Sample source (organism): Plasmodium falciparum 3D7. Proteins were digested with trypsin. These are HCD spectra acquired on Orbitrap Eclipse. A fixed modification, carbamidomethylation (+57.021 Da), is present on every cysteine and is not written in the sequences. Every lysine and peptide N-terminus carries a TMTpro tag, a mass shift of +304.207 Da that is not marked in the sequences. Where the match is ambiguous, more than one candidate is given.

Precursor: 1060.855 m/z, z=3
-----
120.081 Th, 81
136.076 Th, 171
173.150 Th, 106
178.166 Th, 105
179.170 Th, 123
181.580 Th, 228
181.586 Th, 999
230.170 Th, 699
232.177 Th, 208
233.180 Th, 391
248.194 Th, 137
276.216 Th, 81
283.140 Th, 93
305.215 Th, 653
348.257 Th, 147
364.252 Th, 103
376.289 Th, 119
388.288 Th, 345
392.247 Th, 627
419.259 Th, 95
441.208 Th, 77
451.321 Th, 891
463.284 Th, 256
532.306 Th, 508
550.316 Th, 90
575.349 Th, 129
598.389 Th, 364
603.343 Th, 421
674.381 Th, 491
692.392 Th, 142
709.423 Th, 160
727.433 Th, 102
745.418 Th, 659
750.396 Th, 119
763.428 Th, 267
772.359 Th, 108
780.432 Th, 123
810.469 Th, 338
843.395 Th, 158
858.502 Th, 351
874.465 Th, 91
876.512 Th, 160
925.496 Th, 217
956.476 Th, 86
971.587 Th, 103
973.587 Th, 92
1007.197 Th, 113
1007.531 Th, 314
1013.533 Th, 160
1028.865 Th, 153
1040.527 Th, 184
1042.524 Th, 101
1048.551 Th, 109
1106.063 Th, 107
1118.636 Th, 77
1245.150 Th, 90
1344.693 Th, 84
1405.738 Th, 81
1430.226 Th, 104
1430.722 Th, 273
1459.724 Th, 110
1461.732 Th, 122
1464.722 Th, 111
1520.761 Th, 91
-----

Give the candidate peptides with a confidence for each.
1. SAS[Phospho]AAAILEEDDSKDDM[Oxidation]EFK	99%

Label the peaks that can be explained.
[(451.321, "y1"), (745.418, "b6-98"), (305.215, "cleaved tag"), (392.247, "b1"), (532.306, "b3-98"), (674.381, "b5-98"), (603.343, "b4-98"), (598.389, "y2"), (858.502, "b7-98"), (810.469, "y4-64"), (463.284, "b2"), (925.496, "y5-64"), (1040.527, "y6-64"), (709.423, "y3-18"), (843.395, "b6"), (750.396, "int DDSK"), (1459.724, "b12-98"), (772.359, "b5"), (971.587, "b8-98"), (364.252, "a1"), (727.433, "y3"), (874.465, "y4"), (956.476, "b7"), (1344.693, "b11-98"), (120.081, "Imm-F")]

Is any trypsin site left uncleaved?
Missed sites: 1, after K14.

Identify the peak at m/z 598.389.
mz=598.389; ion=y2; description=the last 2 residues (FK), charge 1+

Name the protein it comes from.
Rhoptry-associated protein 1 (PF3D7_1410400, Q8ILZ1), residues 104 to 123.